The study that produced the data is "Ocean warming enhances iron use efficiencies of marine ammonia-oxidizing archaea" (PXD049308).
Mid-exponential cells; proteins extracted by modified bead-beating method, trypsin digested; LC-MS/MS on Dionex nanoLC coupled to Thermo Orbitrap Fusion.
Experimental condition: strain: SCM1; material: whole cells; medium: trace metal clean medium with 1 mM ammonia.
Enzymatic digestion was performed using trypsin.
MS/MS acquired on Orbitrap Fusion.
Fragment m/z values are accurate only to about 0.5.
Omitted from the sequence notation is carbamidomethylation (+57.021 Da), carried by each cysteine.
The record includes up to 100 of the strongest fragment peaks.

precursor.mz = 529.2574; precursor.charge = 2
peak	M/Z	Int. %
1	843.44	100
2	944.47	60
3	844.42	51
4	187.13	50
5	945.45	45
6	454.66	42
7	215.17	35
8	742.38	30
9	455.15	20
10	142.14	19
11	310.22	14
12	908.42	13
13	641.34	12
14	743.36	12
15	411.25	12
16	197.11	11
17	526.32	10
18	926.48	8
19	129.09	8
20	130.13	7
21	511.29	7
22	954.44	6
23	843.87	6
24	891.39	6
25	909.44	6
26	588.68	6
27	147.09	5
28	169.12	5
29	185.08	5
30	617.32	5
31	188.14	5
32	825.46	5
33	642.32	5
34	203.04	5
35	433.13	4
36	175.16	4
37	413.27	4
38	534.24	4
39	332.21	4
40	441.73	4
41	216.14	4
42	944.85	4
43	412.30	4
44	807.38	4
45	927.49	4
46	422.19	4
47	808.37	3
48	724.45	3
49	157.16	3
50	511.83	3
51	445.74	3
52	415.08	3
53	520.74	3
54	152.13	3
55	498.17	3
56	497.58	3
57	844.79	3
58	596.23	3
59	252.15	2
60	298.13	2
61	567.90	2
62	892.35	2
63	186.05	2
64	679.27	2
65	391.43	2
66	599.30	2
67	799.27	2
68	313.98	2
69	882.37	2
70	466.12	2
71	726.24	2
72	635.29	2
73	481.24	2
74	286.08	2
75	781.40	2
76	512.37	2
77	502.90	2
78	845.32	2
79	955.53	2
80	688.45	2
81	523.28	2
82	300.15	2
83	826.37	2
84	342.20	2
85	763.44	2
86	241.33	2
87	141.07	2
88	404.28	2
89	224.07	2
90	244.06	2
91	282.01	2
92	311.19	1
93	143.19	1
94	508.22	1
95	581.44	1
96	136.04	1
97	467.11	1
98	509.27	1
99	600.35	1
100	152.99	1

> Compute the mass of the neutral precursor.
With 1.00728 as the proton mass, (m/z − 1.00728) × 2 = 1056.500 Da.

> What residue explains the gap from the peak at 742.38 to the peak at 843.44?
That is a gap of 101.06, so it matches threonine (T) (residue mass 101.05).

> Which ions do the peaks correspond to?
147.09: y1; 310.22: y2; 411.25: y3; 526.32: y4; 641.34: y5; 742.38: y6; 843.44: y7; 422.19: y7^2; 944.47: y8; 215.17: b2; 724.45: y6-H2O; 825.46: y7-H2O; 926.48: y8-H2O; 197.11: b2-H2O; 298.13: b3-H2O; 187.13: a2; 412.30: y3+i; 642.32: y5+i; 743.36: y6+i

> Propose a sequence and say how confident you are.
ITTTDDTYK
Confidence: near certain, 99%